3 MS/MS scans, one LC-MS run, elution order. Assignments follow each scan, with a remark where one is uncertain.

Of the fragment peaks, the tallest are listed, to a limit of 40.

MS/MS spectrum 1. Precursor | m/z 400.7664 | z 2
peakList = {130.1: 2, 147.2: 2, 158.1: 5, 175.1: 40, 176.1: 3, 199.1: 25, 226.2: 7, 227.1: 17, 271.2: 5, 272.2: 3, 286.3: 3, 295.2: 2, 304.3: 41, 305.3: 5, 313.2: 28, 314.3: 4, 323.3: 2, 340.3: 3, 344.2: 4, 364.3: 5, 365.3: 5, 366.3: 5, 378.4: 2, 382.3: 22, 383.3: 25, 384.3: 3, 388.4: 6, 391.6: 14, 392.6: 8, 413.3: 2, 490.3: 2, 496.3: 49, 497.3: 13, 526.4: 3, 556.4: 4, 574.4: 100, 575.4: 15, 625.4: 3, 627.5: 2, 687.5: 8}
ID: IIGEIKK
Estimated confidence: moderate, 75%
Interpreted peaks: y1-NH3 at 130.1, y1 at 147.2, a2 at 199.1, b2 at 227.1, y3 at 388.4, precursor-H2O²⁺ at 391.6, b4 at 413.3, b5 at 526.4, y5-H2O at 556.4, y5 at 574.4, y5 M+1 at 575.4, y6 at 687.5

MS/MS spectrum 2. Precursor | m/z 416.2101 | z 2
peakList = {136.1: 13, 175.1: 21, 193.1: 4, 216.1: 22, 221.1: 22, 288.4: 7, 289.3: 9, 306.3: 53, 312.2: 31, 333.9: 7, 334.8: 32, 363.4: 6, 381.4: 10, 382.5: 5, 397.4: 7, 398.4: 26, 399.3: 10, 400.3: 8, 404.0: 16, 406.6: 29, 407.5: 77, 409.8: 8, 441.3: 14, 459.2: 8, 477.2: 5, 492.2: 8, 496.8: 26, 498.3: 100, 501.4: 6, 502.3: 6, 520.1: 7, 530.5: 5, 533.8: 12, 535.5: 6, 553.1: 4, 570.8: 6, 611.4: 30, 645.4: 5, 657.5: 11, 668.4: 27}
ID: none found

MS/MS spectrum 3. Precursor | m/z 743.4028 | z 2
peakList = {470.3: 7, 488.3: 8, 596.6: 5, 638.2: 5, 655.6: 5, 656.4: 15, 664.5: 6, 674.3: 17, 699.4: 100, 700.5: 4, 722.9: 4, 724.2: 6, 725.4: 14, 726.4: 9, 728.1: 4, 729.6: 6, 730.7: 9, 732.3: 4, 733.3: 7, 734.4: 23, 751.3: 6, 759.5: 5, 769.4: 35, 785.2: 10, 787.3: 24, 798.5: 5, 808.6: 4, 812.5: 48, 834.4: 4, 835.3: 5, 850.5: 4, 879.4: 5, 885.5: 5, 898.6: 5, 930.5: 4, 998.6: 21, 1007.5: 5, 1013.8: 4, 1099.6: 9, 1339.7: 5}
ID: no peptide assigned

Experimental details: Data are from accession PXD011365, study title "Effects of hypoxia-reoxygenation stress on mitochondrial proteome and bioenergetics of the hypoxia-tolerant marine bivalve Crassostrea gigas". The sample was sourced from Magallana gigas. The sample: material: gill mitochondria. Proteins were proteolysed with trypsin. Acquired with CID fragmentation. Fragment masses are of low resolution, good to about 0.5 m/z.